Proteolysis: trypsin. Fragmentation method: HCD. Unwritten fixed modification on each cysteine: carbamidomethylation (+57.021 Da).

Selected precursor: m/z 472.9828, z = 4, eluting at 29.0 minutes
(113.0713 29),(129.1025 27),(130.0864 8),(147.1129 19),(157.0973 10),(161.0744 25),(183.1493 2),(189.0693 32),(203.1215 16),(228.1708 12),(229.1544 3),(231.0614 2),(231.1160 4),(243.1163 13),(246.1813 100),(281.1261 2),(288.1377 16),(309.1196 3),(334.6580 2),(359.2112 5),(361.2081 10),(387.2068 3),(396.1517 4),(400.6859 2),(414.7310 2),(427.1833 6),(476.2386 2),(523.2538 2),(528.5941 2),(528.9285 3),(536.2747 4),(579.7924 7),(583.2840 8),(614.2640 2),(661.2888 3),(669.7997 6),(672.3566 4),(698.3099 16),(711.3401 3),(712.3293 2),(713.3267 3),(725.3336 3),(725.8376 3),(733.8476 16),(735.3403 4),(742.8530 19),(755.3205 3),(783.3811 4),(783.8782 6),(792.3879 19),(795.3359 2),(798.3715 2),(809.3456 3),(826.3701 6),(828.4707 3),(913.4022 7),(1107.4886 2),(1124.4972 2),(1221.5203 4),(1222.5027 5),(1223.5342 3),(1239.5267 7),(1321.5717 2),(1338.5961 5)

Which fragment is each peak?
129.1025 is a2; 130.0864 is y1-NH3; 147.1129 is y1; 157.0973 is b2; 161.0744 is int(GM-CO); 189.0693 is int(GM); 203.1215 is int(MV-CO); 228.1708 is y2-H2O; 229.1544 is y2-NH3; 231.0614 is int(DD); 231.1160 is int(MV); 246.1813 is y2; 288.1377 is b3; 359.2112 is a4; 361.2081 is y3; 387.2068 is b4; 414.7310 is y7++; 427.1833 is int(PVDD); 476.2386 is y4; 536.2747 is y9++; 579.7924 is y10++; 672.3566 is y6; 713.3267 is b7-H2O; 742.8530 is y13-H2O++; 792.3879 is y14-H2O++

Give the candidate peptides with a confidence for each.
VGMVETNSQDRPVDDVK (99%)

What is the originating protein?
Peptidyl-prolyl cis-trans isomerase-like 1 (PPIL1, Q9Y3C6), residues 142 to 158.